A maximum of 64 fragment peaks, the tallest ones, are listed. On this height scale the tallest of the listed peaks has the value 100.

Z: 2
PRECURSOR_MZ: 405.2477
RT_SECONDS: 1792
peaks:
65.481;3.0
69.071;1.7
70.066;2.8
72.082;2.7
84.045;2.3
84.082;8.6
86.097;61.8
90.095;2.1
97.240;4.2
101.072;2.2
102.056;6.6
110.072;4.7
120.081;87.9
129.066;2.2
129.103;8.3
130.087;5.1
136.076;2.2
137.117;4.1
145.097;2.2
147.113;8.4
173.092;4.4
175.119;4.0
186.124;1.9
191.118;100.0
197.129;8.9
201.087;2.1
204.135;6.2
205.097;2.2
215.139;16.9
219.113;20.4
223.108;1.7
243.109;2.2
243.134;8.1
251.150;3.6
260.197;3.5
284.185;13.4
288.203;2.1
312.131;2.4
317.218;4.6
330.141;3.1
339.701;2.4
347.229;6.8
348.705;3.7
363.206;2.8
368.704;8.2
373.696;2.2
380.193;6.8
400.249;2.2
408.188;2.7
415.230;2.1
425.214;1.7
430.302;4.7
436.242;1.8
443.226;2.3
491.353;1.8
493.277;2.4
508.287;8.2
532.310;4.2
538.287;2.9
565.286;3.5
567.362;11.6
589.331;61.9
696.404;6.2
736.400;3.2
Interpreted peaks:
147.113 → y1+
204.135 → y2+
317.218 → y3+
430.302 → y4+
567.362 → y5+
284.185 → y5++
696.404 → y6+
348.705 → y6++
243.134 → b2+
380.193 → b3+
493.277 → b4+
129.103 → y1-H2O+
130.087 → y1-NH3+
186.124 → y2-H2O+
339.701 → y6-H2O++
215.139 → a2+
84.045 → Imm-E-H2O
84.082 → Imm-K-NH3
86.097 → Imm-L/I
102.056 → Imm-E
110.072 → Imm-H
Interpretation: IEHLLGK, 99%
Elemental formula: C37H64N10O10; Monoisotopic mass: 808.4807 Da; Error: +0.2 ppm; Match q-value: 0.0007; Species: Drosophila melanogaster
Likely co-fragmented peptide: AFGGQSLK, charge 2, m/z 404.22; its peaks: b2+ 219.113, y2+ 260.197, y3+ 347.229, y5+ 532.310, y6+ 589.331, y7+ 736.400

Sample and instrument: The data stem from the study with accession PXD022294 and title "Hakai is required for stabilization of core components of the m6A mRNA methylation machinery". Organism: Drosophila melanogaster. Recorded for this sample: strain: S2R+; material: cells; silac mix: Hakai knockdown (heavy) vs lacZ control knockdown (light), forward. Peptides were produced with trypsin as the protease. The instrument in this experiment was Q Exactive Plus; ions were fragmented by HCD.